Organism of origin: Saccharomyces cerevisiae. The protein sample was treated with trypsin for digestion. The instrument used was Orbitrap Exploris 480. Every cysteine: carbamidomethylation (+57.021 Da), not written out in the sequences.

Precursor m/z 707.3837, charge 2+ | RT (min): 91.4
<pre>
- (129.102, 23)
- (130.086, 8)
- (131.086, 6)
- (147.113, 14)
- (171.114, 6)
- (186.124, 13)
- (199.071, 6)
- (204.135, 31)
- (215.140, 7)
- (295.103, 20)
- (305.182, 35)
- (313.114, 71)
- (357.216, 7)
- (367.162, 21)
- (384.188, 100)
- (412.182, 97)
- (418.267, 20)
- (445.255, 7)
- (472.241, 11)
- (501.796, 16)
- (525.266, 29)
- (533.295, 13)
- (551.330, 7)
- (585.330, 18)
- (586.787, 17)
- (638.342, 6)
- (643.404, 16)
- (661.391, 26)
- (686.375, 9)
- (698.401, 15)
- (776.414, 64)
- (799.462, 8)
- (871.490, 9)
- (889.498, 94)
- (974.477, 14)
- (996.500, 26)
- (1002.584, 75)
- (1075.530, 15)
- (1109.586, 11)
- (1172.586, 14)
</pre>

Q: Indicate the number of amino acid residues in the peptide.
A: It has 13 residues.

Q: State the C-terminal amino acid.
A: Lysine (K)

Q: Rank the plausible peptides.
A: (pyro)-QSNVLLDKDITGK, 99%

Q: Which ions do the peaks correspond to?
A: 384.188 (a4), 412.182 (b4), 889.498 (y8), 1002.584 (y9), 313.114 (b3), 776.414 (y7), 305.182 (y3), 204.135 (y2), 525.266 (b5), 996.500 (b9), 661.391 (y6), 129.102 (y1-H2O), 418.267 (y4), 295.103 (b3-H2O), 501.796 (y9²⁺), 147.113 (y1), 186.124 (y2-H2O), 533.295 (y5), 1109.586 (b10), 472.241 (internal LDKD), 871.490 (y8-H2O), 130.086 (y1-NH3), 357.216 (internal LDK), 551.330 (y10²⁺), 215.140 (internal IT), 445.255 (y8²⁺), 199.071 (b2)